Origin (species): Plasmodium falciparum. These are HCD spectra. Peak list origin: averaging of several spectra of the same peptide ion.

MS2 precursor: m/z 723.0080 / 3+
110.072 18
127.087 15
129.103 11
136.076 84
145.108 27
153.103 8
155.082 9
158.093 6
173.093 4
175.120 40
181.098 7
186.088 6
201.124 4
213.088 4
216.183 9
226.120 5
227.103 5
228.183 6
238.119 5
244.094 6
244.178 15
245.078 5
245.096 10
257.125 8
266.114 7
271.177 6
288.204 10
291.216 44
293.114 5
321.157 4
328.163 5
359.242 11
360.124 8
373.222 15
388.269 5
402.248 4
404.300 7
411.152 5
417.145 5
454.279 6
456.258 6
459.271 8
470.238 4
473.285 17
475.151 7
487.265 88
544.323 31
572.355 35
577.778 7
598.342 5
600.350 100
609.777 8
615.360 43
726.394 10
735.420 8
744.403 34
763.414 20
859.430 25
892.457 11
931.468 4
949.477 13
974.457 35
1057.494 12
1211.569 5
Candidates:
  [iTRAQ4plex]-VENLYEGPM[Oxidation]DDEAANAIR (99%)
Modifications: an iTRAQ 4-plex tag on the N-terminus and oxidation on M9
Chemical formula: C88[13C]3H143N24[15N]O34S
Theoretical neutral mass: 2166.0021 Da
Matched intensity: 83%
Backbone bonds with an ion: 16 of 17
Stretches of unproven order: P8-M9
Assignments:
* 127.087 = GP-28 internal
* 136.076 = immonium Y
* 145.108 = tag ion
* 155.082 = GP internal
* 158.093 = y1-17
* 175.120 = y1
* 186.088 = AN internal
* 216.183 = a1
* 244.094 = EN internal
* 244.178 = b1
* 245.078 = DE internal
* 245.096 = PM[Oxidation] internal
* 257.125 = AAN internal
* 271.177 = y2-17
* 288.204 = y2
* 293.114 = YE internal
* 328.163 = AANA internal
* 359.242 = y3
* 360.124 = PM[Oxidation]D internal
* 373.222 = b2
* 417.145 = GPM[Oxidation]D internal
* 456.258 = y4-17
* 459.271 = a3
* 470.238 = b3-17
* 473.285 = y4
* 475.151 = PM[Oxidation]DD internal
* 487.265 = b3
* 544.323 = y5
* 572.355 = a4
* 577.778 = y11-64(2+)
* 600.350 = b4
* 609.777 = y11(2+)
* 615.360 = y6
* 726.394 = y7-18
* 735.420 = a5
* 744.403 = y7
* 763.414 = b5
* 859.430 = y8
* 892.457 = b6
* 931.468 = b7-18
* 949.477 = b7
* 974.457 = y9
* 1057.494 = y10-64
* 1211.569 = y12-64